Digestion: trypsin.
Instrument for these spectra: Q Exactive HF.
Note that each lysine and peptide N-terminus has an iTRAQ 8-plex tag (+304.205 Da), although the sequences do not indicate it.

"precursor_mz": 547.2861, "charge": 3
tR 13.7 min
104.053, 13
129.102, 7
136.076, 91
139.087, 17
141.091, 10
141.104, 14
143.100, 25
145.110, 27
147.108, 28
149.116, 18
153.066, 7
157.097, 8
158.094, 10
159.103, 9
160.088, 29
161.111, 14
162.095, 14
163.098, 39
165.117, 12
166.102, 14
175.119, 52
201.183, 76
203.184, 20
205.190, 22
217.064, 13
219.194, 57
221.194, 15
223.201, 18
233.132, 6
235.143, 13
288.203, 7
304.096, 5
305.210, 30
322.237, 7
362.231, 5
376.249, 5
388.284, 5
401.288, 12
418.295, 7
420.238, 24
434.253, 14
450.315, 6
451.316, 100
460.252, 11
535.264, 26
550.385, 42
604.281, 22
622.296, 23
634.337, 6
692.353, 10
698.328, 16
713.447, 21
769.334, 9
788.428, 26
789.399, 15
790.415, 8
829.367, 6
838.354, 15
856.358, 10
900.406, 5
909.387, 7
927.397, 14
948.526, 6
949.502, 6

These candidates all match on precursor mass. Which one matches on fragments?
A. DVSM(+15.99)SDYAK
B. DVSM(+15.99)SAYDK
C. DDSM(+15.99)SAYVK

DDSM(+15.99)SAYVK, candidate C. Count of matched b and y ions: 2 for A, 2 for B and 9 for C.

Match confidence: very strong
Assignments: 104.05 = imm M, 136.08 = imm Y, 305.21 = tag ion, 420.24 = b1, 451.32 = y1, 535.26 = b2, 550.39 = y2, 604.28 = b3-H2O, 622.30 = b3, 713.45 = y3, 769.33 = b4, 838.35 = b5-H2O, 856.36 = b5, 909.39 = b6-H2O, 927.40 = b6